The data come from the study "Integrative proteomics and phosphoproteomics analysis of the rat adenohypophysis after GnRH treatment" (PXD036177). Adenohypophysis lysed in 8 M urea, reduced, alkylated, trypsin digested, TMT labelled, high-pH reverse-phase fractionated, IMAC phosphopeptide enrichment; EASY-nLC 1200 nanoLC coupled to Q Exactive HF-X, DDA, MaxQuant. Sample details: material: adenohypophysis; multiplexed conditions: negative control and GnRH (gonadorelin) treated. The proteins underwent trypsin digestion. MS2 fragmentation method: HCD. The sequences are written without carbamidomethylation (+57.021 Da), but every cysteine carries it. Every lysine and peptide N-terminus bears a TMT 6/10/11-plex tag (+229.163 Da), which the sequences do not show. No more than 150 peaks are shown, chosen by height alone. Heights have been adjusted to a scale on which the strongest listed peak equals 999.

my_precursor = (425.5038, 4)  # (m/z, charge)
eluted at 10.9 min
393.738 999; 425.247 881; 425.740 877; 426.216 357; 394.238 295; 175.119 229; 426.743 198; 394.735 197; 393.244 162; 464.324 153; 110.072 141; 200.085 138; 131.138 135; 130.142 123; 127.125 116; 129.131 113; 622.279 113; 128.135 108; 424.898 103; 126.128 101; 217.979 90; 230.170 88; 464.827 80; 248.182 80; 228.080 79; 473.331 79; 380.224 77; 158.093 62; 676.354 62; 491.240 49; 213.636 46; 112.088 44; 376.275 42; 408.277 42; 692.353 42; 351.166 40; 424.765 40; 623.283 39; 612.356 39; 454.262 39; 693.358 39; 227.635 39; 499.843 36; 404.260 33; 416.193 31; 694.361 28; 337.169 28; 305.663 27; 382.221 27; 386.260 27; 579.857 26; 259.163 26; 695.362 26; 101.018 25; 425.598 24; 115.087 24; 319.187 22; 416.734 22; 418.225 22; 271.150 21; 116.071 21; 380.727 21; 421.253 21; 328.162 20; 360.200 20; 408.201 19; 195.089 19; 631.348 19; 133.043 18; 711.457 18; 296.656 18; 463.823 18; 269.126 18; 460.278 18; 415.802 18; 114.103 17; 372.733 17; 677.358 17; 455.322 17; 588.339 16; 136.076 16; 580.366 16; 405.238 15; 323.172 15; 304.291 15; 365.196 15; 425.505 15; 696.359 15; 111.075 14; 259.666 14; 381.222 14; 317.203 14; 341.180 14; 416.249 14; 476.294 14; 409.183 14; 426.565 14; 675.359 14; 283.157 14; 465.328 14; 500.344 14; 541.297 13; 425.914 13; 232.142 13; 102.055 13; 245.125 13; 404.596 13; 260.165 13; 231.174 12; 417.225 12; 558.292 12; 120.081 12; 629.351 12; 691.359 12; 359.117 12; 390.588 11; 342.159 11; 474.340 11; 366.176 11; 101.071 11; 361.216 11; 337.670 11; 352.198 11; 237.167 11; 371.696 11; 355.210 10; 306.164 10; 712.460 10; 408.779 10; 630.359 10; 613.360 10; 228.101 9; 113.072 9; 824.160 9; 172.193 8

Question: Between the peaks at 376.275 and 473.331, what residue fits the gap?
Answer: The distance between the peaks is 97.056, which fits the residue mass of proline (P), 97.053.

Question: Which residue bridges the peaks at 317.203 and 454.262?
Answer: The two peaks differ by 137.059; this matches histidine (H), residue mass 137.059.

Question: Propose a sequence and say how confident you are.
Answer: SHSCAPKPK (confident)

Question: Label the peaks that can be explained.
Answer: 110.072 -> immonium H | 111.075 -> immonium H iso1 | 126.128 -> tag reporter | 127.125 -> tag reporter | 128.135 -> tag reporter | 129.131 -> tag reporter | 130.142 -> tag reporter | 131.138 -> tag reporter | 133.043 -> immonium C(cam) | 227.635 -> b2 2+ | 230.170 -> intact tag | 231.174 -> intact tag iso1 | 237.167 -> y2 2+ | 271.150 -> b3 2+ | 317.203 -> b1 | 342.159 -> b4-H2O 2+ | 351.166 -> b4 2+ | 376.275 -> y1 | 415.802 -> y3 2+ | 421.253 -> precursor-NH3 4+ | 425.505 -> precursor 4+ | 454.262 -> b2 | 455.322 -> y2-H2O | 464.324 -> y4 2+ | 464.827 -> y4 2+ iso1 | 465.328 -> y4 2+ iso2 | 473.331 -> y2 | 499.843 -> y5 2+ | 500.344 -> y5 2+ iso1 | 541.297 -> b3 | 579.857 -> y6 2+